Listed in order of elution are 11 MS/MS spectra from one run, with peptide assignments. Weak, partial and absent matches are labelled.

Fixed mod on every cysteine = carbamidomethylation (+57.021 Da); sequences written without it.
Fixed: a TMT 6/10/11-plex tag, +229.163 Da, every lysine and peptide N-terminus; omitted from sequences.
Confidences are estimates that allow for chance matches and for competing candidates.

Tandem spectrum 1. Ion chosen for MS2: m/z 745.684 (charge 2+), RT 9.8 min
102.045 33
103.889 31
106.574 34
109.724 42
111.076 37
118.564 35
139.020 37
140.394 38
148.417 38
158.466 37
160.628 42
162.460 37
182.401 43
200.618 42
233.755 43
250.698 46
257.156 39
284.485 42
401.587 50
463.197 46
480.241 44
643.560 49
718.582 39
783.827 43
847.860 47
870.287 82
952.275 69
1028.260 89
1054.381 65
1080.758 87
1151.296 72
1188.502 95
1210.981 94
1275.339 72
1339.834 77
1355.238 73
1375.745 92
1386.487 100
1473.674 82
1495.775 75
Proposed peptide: no confident match

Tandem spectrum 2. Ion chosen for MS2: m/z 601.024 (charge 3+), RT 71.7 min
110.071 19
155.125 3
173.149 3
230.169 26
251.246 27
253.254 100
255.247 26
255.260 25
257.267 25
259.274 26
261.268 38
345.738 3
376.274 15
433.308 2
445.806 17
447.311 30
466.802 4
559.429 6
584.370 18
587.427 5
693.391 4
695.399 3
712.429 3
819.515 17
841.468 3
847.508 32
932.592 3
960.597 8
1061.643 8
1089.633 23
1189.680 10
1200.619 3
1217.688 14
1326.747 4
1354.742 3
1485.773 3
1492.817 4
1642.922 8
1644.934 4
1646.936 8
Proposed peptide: KMEIEQHAK (almost certain)
Molecular formula: C71[13C]12H140N17[15N]3O21S; Calculated monoisotopic mass: 1800.0536 Da; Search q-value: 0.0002
Matched peaks:
m/z 110.071: immonium H
m/z 230.169: intact tag
m/z 376.274: y1
m/z 447.311: y2
m/z 559.429: a1
m/z 584.370: y3
m/z 587.427: b1
m/z 695.399: y4-NH3
m/z 712.429: y4
m/z 819.515: a3
m/z 841.468: y5
m/z 847.508: b3
m/z 932.592: a4
m/z 960.597: b4
m/z 1061.643: a5
m/z 1089.633: b5
m/z 1217.688: b6
m/z 1326.747: a7
m/z 1354.742: b7

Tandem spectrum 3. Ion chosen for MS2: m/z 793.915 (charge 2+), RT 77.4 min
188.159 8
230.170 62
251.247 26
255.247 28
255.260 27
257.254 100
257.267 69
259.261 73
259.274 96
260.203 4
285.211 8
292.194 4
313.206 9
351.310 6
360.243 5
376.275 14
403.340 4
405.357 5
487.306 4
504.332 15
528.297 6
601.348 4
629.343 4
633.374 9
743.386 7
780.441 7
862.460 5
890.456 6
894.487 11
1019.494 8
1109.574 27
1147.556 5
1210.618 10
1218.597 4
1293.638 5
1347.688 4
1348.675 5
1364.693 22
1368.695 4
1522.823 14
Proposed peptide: M[+15.9949]TGGTNFEQK (highly likely)
Molecular formula: C62[13C]8H113N15[15N]2O22S; Calculated monoisotopic mass: 1585.8176 Da; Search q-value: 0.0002
Matched peaks:
m/z 230.170: intact tag
m/z 376.275: y1
m/z 487.306: y2-NH3
m/z 504.332: y2
m/z 528.297: b4-CH4SO
m/z 629.343: b5-CH4SO
m/z 633.374: y3
m/z 743.386: b6-CH4SO
m/z 780.441: y4
m/z 890.456: b7-CH4SO
m/z 894.487: y5
m/z 1019.494: b8-CH4SO
m/z 1109.574: y8
m/z 1147.556: b9-CH4SO
m/z 1210.618: y9

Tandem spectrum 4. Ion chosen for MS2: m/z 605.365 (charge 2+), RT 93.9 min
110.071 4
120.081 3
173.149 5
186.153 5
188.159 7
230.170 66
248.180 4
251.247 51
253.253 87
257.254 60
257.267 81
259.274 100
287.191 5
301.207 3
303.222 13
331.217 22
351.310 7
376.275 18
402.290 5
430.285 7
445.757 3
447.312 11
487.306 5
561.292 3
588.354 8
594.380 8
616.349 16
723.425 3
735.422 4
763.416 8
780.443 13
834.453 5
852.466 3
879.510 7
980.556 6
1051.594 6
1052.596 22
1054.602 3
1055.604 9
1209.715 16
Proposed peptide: TVGEFAK (highly likely)
Molecular formula: C50[13C]8H94N10[15N]2O15; Calculated monoisotopic mass: 1208.7171 Da; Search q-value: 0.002
Matched peaks:
m/z 120.081: immonium F
m/z 230.170: intact tag
m/z 303.222: a1
m/z 331.217: b1
m/z 376.275: y1
m/z 402.290: a2
m/z 430.285: b2
m/z 447.312: y2
m/z 487.306: b3
m/z 588.354: a4
m/z 594.380: y3
m/z 616.349: b4
m/z 723.425: y4
m/z 735.422: a5
m/z 763.416: b5
m/z 780.443: y5
m/z 834.453: b6
m/z 879.510: y6
m/z 1209.715: p

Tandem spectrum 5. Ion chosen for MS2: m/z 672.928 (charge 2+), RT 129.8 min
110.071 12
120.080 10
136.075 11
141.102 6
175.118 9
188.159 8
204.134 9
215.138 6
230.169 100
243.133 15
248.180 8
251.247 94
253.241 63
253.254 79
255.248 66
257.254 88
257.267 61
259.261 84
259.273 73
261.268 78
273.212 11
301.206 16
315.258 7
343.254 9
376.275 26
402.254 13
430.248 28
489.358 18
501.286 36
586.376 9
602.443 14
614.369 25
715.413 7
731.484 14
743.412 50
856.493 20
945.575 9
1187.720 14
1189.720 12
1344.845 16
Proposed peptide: AEAIELLK (almost certain)
Molecular formula: C56[13C]8H111N11[15N]2O17; Calculated monoisotopic mass: 1343.8430 Da; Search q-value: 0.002
Matched peaks:
m/z 230.169: intact tag
m/z 273.212: a1
m/z 301.206: b1
m/z 376.275: y1
m/z 402.254: a2
m/z 430.248: b2
m/z 489.358: y2
m/z 501.286: b3
m/z 586.376: a4
m/z 602.443: y3
m/z 614.369: b4
m/z 715.413: a5
m/z 731.484: y4
m/z 743.412: b5
m/z 856.493: b6
m/z 1344.845: p

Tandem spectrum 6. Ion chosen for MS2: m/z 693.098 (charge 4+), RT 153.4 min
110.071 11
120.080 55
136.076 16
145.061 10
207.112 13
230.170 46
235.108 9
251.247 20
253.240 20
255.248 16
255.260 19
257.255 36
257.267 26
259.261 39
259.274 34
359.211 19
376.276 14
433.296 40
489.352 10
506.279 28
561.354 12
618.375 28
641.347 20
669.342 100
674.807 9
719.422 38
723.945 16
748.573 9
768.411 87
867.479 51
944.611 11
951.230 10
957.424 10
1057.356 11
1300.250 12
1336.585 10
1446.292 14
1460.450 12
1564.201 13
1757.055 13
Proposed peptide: EFYVVSGQGSFDGDSFVTGQGK (highly likely)
Molecular formula: C119[13C]8H187N27[15N]2O40; Calculated monoisotopic mass: 2768.3699 Da; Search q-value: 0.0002
Matched peaks:
m/z 120.080: immonium F
m/z 136.076: immonium Y
m/z 145.061: internal SG
m/z 207.112: internal SF-CO
m/z 230.170: intact tag
m/z 235.108: internal SF
m/z 359.211: b1
m/z 376.276: y1
m/z 433.296: y2
m/z 506.279: b2
m/z 561.354: y3
m/z 618.375: y4
m/z 641.347: a3
m/z 669.342: b3
m/z 719.422: y5
m/z 768.411: b4
m/z 867.479: b5

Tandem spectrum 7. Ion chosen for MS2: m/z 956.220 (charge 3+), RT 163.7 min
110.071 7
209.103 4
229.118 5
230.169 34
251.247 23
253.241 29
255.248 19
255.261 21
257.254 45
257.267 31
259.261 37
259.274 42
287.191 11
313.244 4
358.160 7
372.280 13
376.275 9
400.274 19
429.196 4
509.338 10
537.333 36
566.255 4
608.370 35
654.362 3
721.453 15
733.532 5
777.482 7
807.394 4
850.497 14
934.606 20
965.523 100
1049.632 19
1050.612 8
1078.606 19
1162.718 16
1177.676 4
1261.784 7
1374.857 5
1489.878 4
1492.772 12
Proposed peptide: GLHALEDIVEADIVIDSNKK (almost certain)
Molecular formula: C119[13C]12H219N28[15N]3O39; Calculated monoisotopic mass: 2865.6420 Da; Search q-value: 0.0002
Matched peaks:
m/z 110.071: immonium H
m/z 209.103: internal HA
m/z 229.118: internal DI
m/z 230.169: intact tag
m/z 287.191: b1
m/z 358.160: internal LED
m/z 372.280: a2
m/z 376.275: y1
m/z 400.274: b2
m/z 429.196: internal ALED
m/z 509.338: a3
m/z 537.333: b3
m/z 608.370: b4
m/z 721.453: b5
m/z 733.532: y2
m/z 850.497: b6
m/z 934.606: y4
m/z 965.523: b7
m/z 1049.632: y5
m/z 1050.612: a8
m/z 1078.606: b8
m/z 1162.718: y6
m/z 1177.676: b9
m/z 1261.784: y7
m/z 1374.857: y8
m/z 1492.772: b12

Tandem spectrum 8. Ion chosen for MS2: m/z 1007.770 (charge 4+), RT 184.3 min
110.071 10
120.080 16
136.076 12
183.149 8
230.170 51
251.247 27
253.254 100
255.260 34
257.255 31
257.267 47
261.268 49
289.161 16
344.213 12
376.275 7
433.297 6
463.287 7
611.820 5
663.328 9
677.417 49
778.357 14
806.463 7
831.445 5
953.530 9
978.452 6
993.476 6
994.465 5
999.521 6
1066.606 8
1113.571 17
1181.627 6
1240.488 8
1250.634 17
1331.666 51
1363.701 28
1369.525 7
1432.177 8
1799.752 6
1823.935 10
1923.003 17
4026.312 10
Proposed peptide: AQEIAEQNHLPTVYVIESGGAFLPLQSQIFNDGGR (highly likely)
Molecular formula: C177[13C]4H280N47[15N]O56; Calculated monoisotopic mass: 4027.0642 Da; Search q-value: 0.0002
Matched peaks:
m/z 110.071: immonium H
m/z 120.080: immonium F
m/z 136.076: immonium Y
m/z 230.170: intact tag
m/z 289.161: y3
m/z 993.476: y9
m/z 999.521: b7
m/z 1113.571: b8
m/z 1250.634: b9
m/z 1331.666: y12
m/z 1363.701: b10
m/z 1823.935: b14
m/z 1923.003: b15

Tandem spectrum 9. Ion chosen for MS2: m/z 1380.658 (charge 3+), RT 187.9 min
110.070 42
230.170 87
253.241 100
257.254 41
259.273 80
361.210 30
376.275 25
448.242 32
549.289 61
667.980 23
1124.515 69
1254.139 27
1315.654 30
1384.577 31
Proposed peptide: MSTPFTDDMEIFLDHQGTSSELISQASATYSGSK (about even)
Matched peaks:
m/z 110.070: immonium H
m/z 230.170: intact tag
m/z 361.210: b1
m/z 376.275: y1
m/z 448.242: b2
m/z 549.289: b3
m/z 1124.515: b8
m/z 1315.654: y11

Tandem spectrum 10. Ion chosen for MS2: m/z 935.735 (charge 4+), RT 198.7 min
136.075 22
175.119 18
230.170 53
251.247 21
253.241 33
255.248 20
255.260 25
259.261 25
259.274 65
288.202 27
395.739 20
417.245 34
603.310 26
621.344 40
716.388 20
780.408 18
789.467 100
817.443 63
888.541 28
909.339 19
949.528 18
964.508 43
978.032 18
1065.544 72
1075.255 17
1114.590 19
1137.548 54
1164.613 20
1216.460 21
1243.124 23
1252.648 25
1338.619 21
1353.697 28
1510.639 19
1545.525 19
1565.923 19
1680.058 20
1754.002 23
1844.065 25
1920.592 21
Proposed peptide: YLDM[+15.9949]IVGYSKDEVEAEATSVTFTLADEIR (highly likely)
Molecular formula: C160[13C]8H265N35[15N]2O56S; Calculated monoisotopic mass: 3738.8956 Da; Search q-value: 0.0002
Matched peaks:
m/z 136.075: immonium Y
m/z 175.119: y1
m/z 230.170: intact tag
m/z 288.202: y2
m/z 417.245: y3
m/z 603.310: y5
m/z 621.344: b3
m/z 716.388: y6
m/z 817.443: y7
m/z 964.508: y8
m/z 1065.544: y9
m/z 1164.613: y10

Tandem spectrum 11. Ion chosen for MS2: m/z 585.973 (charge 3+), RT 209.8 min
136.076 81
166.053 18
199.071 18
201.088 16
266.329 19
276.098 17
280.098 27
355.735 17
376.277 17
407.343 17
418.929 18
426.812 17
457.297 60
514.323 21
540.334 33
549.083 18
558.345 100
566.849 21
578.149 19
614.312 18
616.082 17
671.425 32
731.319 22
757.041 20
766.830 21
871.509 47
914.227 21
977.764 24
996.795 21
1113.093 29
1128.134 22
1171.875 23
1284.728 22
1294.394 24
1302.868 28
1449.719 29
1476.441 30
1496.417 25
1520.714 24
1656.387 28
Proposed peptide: GVATIAEYLESLNM[+15.9949] (highly likely)
Molecular formula: C74[13C]4H127N16[15N]O26S; Calculated monoisotopic mass: 1754.8963 Da; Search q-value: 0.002
Matched peaks:
m/z 136.076: immonium Y
m/z 166.053: y1
m/z 280.098: y2
m/z 457.297: b3
m/z 540.334: b4-H2O
m/z 558.345: b4
m/z 671.425: b5
m/z 871.509: b7

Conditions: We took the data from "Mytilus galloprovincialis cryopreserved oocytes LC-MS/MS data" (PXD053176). The sample originates from Mytilus galloprovincialis. The sample: material: oocytes; multiplexed conditions: seawater control, DMSO 1.5 M, ethylene glycol 1.5 M, each cryoprotectant with flash freezing or monitored slow freezing; fraction: 5. The proteins were cleaved with trypsin. Instrument for these spectra: LTQ Orbitrap Elite.